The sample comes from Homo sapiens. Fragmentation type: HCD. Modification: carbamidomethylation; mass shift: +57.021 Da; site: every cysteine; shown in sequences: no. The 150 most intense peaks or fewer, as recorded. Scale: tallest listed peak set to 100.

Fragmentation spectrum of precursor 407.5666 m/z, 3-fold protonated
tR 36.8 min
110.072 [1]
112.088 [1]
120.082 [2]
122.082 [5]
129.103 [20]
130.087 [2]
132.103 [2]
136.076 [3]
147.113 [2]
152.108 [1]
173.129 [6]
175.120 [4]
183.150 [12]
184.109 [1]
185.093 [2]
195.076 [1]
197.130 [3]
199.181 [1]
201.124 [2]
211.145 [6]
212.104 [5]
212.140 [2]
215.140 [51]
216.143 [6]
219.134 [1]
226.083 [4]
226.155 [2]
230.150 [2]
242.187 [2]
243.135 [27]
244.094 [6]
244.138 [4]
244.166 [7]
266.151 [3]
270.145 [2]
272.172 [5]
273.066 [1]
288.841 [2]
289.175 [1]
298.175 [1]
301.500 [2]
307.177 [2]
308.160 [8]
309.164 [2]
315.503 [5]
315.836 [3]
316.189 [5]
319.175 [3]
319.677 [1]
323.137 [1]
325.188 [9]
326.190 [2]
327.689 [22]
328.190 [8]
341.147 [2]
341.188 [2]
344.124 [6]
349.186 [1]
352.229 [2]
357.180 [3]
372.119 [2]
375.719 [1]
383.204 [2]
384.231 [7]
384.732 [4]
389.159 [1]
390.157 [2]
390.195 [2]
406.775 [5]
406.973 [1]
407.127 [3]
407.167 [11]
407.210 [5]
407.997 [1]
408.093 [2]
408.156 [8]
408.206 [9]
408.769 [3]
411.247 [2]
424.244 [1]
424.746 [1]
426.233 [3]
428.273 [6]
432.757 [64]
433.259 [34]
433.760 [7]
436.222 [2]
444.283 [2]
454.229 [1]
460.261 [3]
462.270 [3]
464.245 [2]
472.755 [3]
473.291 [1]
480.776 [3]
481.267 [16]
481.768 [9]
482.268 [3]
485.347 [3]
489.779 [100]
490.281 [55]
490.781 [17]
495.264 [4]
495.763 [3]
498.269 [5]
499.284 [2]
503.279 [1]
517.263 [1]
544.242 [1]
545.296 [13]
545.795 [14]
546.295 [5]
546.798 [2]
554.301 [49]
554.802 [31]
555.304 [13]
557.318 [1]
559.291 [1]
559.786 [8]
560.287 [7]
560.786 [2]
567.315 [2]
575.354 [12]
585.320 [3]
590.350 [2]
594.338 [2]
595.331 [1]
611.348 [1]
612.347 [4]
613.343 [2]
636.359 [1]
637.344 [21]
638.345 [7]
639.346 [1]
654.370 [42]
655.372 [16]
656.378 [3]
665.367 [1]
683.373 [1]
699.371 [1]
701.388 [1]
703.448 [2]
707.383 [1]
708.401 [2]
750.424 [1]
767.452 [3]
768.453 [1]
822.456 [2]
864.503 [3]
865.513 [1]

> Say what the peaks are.
175.12 [y1 +R], 272.17 [y2 +P], 428.27 [y3 +R], 557.32 [y4 +E], 654.37 [y5 +P], 327.69 [y5^2], 767.45 [y6 +L], 384.23 [y6^2], 864.50 [y7 +P], 432.76 [y7^2], 288.84 [y7^3], 489.78 [y8^2 +N], 554.30 [y9^2 +E], 243.14 [b2 +LE], 357.18 [b3 +N], 454.23 [b4 +P], 567.32 [b5 +L], 411.25 [y3-NH3], 636.36 [y5-H2O], 637.34 [y5-NH3], 319.18 [y5-NH3^2], 750.42 [y6-NH3], 375.72 [y6-NH3^2], 424.24 [y7-NH3^2], 480.78 [y8-H2O^2], 481.27 [y8-NH3^2], 545.30 [y9-H2O^2], 436.22 [b4-H2O], 215.14 [a2], 426.23 [a4], 183.15 [int. PL-CO], 184.11 [int. NP-CO], 211.15 [int. PL], 212.10 [int. NP], 226.08 [int. EN-H2O], 244.09 [int. EN], 323.14 [int. ENP-H2O], 325.19 [int. NPL], 341.15 [int. ENP], 383.20 [int. PER], 112.09 [R-NH3 immonium], 216.14 [a2 13C], 244.14 [b2 13C], 289.18 [y7^3 13C], 319.68 [y5-NH3^2 13C], 326.19 [int. NPL 13C], 328.19 [y5^2 13C], 384.73 [y6^2 13C], 433.26 [y7^2 13C], 433.76 [y7^2 13C2], 481.77 [y8-NH3^2 13C], 482.27 [y8-NH3^2 13C2], 490.28 [y8^2 13C], 490.78 [y8^2 13C2], 545.80 [y9-H2O^2 13C], 546.30 [y9-H2O^2 13C2], 546.80 [y9-H2O^2 13C3], 554.80 [y9^2 13C], 555.30 [y9^2 13C2], 638.35 [y5-NH3 13C], 639.35 [y5-NH3 13C2], 655.37 [y5 13C], 656.38 [y5 13C2], 768.45 [y6 13C], 865.51 [y7 13C]

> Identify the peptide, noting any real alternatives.
LENPLPERPR [almost certain]